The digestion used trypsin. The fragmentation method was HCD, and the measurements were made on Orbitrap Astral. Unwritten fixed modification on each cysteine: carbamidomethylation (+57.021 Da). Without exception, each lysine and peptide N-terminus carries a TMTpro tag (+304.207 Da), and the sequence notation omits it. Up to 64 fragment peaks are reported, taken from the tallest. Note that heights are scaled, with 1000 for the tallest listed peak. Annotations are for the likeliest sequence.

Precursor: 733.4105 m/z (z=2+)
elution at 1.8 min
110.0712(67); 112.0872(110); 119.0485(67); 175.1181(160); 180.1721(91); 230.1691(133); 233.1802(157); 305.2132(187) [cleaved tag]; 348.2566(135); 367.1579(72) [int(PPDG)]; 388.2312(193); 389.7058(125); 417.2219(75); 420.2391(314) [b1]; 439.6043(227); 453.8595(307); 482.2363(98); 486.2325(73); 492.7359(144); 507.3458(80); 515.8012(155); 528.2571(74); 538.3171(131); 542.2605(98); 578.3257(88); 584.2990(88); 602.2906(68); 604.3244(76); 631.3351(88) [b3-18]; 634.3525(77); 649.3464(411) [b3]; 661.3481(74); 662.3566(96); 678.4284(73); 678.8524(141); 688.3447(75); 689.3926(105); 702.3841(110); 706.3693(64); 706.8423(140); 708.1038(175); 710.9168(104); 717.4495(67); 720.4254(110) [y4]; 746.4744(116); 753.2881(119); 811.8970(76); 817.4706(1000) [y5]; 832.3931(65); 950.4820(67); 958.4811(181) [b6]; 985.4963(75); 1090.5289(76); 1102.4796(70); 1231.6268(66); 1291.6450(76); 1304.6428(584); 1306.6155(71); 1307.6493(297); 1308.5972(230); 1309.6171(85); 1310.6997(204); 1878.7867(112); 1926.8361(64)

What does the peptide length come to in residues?
8 residues in total.

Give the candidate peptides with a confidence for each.
DTQPPDGK (95%)